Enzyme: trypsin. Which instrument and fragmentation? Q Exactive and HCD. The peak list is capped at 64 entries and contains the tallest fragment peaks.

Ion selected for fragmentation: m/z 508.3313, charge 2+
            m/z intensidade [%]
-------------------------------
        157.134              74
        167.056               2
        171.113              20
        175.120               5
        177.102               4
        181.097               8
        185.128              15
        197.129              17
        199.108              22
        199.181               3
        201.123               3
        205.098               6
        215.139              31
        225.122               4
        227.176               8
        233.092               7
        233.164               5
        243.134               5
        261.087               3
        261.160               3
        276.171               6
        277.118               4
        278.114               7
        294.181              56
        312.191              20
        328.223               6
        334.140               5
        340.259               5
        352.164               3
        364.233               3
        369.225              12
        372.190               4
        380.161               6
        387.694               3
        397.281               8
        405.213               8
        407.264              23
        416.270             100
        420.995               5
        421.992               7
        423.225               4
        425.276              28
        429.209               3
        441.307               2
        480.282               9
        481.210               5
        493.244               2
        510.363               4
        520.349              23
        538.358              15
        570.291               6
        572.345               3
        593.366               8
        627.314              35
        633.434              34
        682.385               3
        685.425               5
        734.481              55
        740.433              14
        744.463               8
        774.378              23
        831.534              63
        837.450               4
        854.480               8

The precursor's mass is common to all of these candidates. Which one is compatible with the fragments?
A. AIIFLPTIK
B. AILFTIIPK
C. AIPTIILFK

C fits best. Matching the b and y ions to the spectrum gives 3 for A, 3 for B and 8 for C.

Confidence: 0.99
Peak identities: y2 = 294.181 | y3 = 407.264 | y4 = 520.349 | y5 = 633.434 | y6 = 734.481 | y7 = 831.534 | y7²⁺ = 416.270 | b2 = 185.128 | y2-H2O = 276.171 | a2 = 157.134 | int PT-CO = 171.113 | int PT-H2O = 181.097 | int TI-H2O = 197.129 | int PT = 199.108 | int II-CO = 199.181 | int TI = 215.139 | int II = 227.176 | int LF-CO = 233.164 | int LF = 261.160 | int IPT = 312.191 | int TII = 328.223 | int IIL = 340.259 | int IPTI = 425.276 | int TIIL = 441.307 | int PTIIL = 538.358 | int PTIILF = 685.425